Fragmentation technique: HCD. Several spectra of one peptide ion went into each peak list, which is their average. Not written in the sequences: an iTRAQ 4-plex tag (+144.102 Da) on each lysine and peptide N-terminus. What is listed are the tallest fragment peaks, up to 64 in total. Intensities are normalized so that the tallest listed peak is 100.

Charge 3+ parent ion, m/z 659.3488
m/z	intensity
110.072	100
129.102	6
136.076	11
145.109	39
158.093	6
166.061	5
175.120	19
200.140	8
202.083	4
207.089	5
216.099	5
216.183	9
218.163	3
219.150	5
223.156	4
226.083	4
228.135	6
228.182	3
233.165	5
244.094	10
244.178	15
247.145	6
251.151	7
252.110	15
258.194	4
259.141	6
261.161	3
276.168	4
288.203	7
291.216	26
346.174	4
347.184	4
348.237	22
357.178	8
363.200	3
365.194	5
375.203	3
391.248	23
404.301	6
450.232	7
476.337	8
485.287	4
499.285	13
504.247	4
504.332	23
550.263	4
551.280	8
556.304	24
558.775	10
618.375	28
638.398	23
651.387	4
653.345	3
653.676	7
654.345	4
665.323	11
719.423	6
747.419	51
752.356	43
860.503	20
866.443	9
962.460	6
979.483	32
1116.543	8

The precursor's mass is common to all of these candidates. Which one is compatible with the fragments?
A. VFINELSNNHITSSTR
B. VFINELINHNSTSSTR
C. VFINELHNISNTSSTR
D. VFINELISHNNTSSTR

The peptide is VFINELHNISNTSSTR (C). For the b and y ions, the match counts are 13 for A, 14 for B, 18 for C and 14 for D.

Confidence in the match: 99%
Annotated peaks: y1 +R at 175.120 | y2 +T at 276.168 | y3 +S at 363.200 | y4 +S at 450.232 | y5 +T at 551.280 | y6 +N at 665.323 | y7 +S at 752.356 | y9 +NI at 979.483 | y10 +H at 1116.543 | y10(2+) at 558.775 | b1 +V at 244.178 | b2 +F at 391.248 | b3 +I at 504.332 | b4 +N at 618.375 | b5 +E at 747.419 | b6 +L at 860.503 | b7(2+) +H at 499.285 | b8(2+) +N at 556.304 | y1-17 at 158.093 | y2-17 at 259.141 | y3-17 at 346.174 | y9-17 at 962.460 | y10-17(2+) at 550.263 | a1 at 216.183 | a3 at 476.337 | a5 at 719.423 | prec-18(3+) at 653.345 | prec-17(3+) at 653.676 | IN-28 internal at 200.140 | SN internal at 202.083 | NT internal at 216.099 | LH-28 internal at 223.156 | NE-18 internal at 226.083 | IN internal at 228.135 | FI-28 internal at 233.165 | NE internal at 244.094 | LH internal at 251.151 | HN internal at 252.110 | FI internal at 261.161 | INE internal at 357.178 | LHN internal at 365.194 | FIN internal at 375.203 | FINE internal at 504.247 | immonium H at 110.072 | intact tag at 145.109